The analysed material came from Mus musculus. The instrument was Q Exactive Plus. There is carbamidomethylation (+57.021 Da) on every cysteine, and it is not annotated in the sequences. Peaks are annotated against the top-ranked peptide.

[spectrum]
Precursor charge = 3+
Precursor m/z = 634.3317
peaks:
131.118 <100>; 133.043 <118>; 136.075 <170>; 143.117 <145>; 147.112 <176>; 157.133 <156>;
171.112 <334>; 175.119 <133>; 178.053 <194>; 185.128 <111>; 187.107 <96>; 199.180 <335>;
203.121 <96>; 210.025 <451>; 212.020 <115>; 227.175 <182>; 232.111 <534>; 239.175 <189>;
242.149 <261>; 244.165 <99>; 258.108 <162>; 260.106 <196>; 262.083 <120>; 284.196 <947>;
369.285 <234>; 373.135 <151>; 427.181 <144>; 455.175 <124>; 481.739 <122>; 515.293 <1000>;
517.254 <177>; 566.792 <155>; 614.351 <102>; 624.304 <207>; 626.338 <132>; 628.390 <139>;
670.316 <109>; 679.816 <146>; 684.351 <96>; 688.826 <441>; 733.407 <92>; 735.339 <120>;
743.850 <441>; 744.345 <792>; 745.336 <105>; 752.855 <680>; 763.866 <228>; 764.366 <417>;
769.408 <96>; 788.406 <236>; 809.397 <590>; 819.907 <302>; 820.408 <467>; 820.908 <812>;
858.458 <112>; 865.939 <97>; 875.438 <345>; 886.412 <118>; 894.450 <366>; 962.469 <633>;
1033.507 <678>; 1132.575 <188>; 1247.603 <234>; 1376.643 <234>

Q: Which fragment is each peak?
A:
133.043 immonium C(cam)
143.117 a2
147.112 y1
171.112 b2
199.180 LI-CO internal
227.175 LI internal
242.149 IQ internal
258.108 QE internal
284.196 b3
373.135 QED internal
481.739 y8 2+
515.293 y4
517.254 y9 2+
566.792 y10 2+
624.304 y11 2+
679.816 y12-H2O 2+
688.826 y12 2+
743.850 y13-H2O 2+
744.345 y13-NH3 2+
752.855 y13 2+
769.408 b7
788.406 y6
809.397 y14 2+
865.939 y15 2+
875.438 y7
894.450 y16 2+
962.469 y8
1033.507 y9
1132.575 y10
1247.603 y11
1376.643 y12

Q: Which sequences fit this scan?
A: LGLIQEDVASSCIPRDK
Reliability: 0.99

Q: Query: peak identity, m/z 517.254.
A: At m/z 517.254 the ion is y9 2+, which denotes the last 9 residues (ASSCIPRDK), charge 2+.

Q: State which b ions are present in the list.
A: b2, b3 and b7.

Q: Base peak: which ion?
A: m/z 515.293 is labelled y4, which refers to the last 4 residues (PRDK), charge 1+.

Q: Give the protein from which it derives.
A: Serine/arginine repetitive matrix protein 2 (Srrm2, Q8BTI8), residues 1133 to 1149.